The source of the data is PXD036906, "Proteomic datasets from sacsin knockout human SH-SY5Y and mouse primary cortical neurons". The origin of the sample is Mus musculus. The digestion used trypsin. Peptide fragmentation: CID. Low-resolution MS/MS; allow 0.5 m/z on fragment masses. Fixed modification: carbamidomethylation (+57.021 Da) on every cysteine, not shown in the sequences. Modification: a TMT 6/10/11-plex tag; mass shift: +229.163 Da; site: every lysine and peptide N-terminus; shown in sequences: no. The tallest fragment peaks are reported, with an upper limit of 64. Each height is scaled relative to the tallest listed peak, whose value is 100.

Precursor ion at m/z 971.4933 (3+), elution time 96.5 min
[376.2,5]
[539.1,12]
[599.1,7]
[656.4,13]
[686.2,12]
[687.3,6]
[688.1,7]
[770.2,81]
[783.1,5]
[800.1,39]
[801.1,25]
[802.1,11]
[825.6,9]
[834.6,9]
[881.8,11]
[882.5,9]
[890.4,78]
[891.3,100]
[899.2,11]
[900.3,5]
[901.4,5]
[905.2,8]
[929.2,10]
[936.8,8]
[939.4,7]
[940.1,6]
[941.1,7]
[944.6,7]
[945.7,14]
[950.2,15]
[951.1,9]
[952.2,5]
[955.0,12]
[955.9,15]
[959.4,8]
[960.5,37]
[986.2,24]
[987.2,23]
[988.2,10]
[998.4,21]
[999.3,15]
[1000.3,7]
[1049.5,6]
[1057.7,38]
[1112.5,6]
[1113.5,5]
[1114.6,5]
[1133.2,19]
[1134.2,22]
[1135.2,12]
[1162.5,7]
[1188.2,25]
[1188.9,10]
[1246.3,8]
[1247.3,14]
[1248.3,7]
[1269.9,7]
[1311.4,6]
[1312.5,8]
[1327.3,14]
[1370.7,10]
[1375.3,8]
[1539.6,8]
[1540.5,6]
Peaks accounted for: 376.2 -> y3, 539.1 -> y4, 800.1 -> y6, 986.2 -> y7, 1133.2 -> y8, 1246.3 -> y9, 599.1 -> b3, 899.2 -> b6, 998.4 -> b7, 1112.5 -> b8, 1311.4 -> b10, 656.4 -> b10 2+, 770.2 -> b12 2+, 890.4 -> b14 2+, 955.0 -> b15-H2O 2+, 686.2 -> y5 or b4, 900.3 -> b6 isotope, 999.3 -> b7 isotope
Ranking:
* QQISNVVNQANLQLFWNM(ox)YNSR [99%]
Mods: oxidation on M18
Chemical formula: C125[13C]4H199N36[15N]O38S
Precursor error: -0.7 ppm
Share of listed intensity explained: 38%
Protein: Protein NDRG4 (Ndrg4, Q8BTG7)
Position in protein: 187-208
Order not fixed by the main ion series: Q1-I3, S4-V6, Q9-A10, N11-L12, N17-M18, N20-R22